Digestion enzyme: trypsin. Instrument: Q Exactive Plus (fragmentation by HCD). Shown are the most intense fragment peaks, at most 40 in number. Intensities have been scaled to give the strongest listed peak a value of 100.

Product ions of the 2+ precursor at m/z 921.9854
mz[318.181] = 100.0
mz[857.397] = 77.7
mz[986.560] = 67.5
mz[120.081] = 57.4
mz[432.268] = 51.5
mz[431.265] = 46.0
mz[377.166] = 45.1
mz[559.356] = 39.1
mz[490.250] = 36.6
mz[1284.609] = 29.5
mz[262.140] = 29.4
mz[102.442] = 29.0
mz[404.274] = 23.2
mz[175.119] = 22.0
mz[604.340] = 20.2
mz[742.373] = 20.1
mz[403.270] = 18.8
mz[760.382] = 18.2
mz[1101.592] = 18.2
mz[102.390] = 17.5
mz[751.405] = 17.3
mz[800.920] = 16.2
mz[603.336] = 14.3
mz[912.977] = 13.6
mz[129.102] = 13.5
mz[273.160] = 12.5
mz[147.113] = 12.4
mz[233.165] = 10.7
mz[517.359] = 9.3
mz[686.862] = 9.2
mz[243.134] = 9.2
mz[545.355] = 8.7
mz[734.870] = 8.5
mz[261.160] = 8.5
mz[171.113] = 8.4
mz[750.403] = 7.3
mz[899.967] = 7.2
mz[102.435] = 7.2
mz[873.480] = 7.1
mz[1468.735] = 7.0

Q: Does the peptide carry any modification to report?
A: Yes. What should be reported: deamidation on N7.

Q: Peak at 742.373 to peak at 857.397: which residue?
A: The distance between the peaks is 115.024, which fits the residue mass of asparagine (N) with deamidation, 115.027.

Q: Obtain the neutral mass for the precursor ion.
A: 1841.956 Da, calculated as (m/z − 1.00728) × 2.

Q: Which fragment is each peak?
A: 857.397 -> b7; 986.560 -> y9; 559.356 -> y5; 1284.609 -> b11; 175.119 -> y1; 742.373 -> b6; 1101.592 -> y10; 800.920 -> y14^2; 912.977 -> parent-18^2; 686.862 -> y12^2; 243.134 -> b2; 734.870 -> b13^2; 873.480 -> y8; 1468.735 -> b13

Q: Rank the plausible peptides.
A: LEVERDN(deam)LAQDLATVR [0.99]